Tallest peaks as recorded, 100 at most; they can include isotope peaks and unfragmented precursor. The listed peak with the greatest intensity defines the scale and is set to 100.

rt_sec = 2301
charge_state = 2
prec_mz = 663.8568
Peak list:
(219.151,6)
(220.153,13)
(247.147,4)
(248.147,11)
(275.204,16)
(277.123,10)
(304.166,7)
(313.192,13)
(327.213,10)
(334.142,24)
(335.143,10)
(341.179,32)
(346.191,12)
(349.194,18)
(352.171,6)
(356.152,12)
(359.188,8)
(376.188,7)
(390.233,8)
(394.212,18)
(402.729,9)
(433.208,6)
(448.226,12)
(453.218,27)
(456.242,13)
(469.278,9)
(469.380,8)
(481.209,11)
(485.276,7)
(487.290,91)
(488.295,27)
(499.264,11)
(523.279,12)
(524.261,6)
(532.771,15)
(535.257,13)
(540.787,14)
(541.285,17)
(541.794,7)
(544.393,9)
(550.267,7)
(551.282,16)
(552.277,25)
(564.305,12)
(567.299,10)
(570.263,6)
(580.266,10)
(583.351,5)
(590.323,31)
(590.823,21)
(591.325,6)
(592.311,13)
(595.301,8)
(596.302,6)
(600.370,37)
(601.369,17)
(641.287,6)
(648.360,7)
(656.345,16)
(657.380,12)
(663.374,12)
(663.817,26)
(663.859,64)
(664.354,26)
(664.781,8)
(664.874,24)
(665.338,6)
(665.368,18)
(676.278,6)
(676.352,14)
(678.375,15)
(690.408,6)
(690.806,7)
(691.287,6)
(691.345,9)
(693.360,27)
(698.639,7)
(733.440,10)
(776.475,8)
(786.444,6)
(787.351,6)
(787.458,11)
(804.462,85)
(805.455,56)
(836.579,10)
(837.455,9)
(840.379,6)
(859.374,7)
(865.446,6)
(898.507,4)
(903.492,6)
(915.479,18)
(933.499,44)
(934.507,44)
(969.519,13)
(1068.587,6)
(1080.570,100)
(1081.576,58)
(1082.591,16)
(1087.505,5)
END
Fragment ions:
ion	m/z
a2	219.151
b2	247.147
y2	275.204
internal FEG	334.142
internal FEG+i	335.143
internal PDK	341.179
internal VFE	376.188
y3	390.233
b3	394.212
y7^2	402.729
internal VFEG	433.208
y4-H2O	469.278
internal FEGF	481.209
y4	487.290
y4+i	488.295
y9^2	540.787
y9^2+i	541.285
a5	552.277
b5	580.266
y5-NH3	583.351
y10^2	590.323
y10^2+i	590.823
y10^2+2i	591.325
y5	600.370
y5+i	601.369
parent^2	663.859
y7-H2O	786.444
y7	804.462
y8-H2O	915.479
y8	933.499
y8+i	934.507
y9	1080.570
y9+i	1081.576
Peptide candidates:
1. FVFEGFLPDKK (confidence 0.99)
PTMs: none | Molecular formula: C66H95N13O16 | Precursor mass error: -2.2 ppm | Explained intensity: 53% | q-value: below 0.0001 | Observed mass: 1325.699 Da | Order not fixed by the main ion series: none

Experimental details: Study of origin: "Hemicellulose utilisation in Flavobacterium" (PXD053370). Taxonomy: Flavobacterium sp. F52. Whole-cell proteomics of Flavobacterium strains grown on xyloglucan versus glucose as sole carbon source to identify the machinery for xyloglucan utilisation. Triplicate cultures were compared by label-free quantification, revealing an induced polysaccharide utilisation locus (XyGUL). The sample: strain: DSM2064 (UW101); material: whole cells; medium: minimal A medium with xyloglucan. The proteins had been digested by trypsin. Data were collected on Orbitrap Fusion.